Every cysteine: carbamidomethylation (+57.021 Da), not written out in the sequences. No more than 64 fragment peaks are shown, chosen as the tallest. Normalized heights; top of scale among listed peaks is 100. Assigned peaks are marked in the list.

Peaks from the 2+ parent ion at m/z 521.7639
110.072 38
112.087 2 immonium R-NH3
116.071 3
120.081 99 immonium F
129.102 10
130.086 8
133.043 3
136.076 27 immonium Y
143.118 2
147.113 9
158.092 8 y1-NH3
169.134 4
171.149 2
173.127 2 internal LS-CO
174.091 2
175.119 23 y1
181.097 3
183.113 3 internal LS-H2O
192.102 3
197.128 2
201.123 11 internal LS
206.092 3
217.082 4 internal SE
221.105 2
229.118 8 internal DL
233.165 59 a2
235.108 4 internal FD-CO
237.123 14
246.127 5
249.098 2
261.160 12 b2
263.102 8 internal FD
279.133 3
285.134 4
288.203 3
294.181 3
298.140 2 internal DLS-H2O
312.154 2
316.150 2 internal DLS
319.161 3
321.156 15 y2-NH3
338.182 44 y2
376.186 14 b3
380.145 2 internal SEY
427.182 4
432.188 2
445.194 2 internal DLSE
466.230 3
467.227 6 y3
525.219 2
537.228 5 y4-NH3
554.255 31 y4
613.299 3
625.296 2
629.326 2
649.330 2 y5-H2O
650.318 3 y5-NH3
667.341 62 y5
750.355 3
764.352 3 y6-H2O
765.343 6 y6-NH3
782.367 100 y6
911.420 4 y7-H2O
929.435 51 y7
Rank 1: IFDLSEYR
How sure: 99%
Mods: none
Molecular formula: C48H71N11O15
Mass error: +0.1 ppm
Matched intensity: 80%
Backbone bonds with an ion: 7 of 7
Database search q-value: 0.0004
Observed mass: 1041.513 Da
Residues whose order the peaks leave open: none

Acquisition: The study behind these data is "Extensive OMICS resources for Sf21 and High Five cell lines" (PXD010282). The study's record names Spodoptera frugiperda and Trichoplusia ni. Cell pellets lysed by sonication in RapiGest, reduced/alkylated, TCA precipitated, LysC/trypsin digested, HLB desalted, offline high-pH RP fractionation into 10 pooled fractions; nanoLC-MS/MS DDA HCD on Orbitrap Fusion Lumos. Sample details: strain: Sf21; material: cells; extract: tryptic peptides, high pH reversed-phase prefractionated; method: MaxQuant Andromeda peak list, HCD FTMS. The protease here was trypsin. Where isotope peaks gave a fragment's charge, it was converted to its singly charged m/z.